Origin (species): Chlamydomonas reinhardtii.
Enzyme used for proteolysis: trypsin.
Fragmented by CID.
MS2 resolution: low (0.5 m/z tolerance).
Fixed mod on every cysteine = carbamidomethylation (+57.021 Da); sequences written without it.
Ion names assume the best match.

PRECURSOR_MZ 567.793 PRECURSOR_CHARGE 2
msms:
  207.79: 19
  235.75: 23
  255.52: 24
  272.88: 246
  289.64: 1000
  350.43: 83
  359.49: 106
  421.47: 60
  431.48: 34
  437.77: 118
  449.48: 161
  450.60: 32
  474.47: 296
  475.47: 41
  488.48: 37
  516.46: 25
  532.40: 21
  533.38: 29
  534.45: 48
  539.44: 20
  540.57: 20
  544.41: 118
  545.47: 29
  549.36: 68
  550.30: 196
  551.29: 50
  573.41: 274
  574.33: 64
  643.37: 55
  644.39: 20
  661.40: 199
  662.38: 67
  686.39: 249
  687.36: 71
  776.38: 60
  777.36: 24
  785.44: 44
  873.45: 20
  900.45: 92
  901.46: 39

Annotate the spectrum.
359.49 y3, 474.47 y4, 573.41 y5, 686.39 y6, 785.44 y7, 900.45 y8, 350.43 b3, 449.48 b4, 661.40 b6, 776.38 b7, 873.45 b8, 544.41 b5-H2O, 643.37 b6-H2O, 534.45 a5, 450.60 b4+i, 475.47 y4+i, 545.47 b5-H2O+i, 574.33 y5+i, 644.39 b6-H2O+i, 662.38 b6+i, 687.36 y6+i, 777.36 b7+i, 901.46 y8+i

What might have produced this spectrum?
1. SFDVLVDPSR, probability 99%

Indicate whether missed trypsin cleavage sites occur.
No, none.

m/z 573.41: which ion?
The signal at m/z 573.41 corresponds to y5, namely the last 5 residues (VDPSR), charge 1+.

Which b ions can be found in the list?
b3, b4, b6, b7 and b8.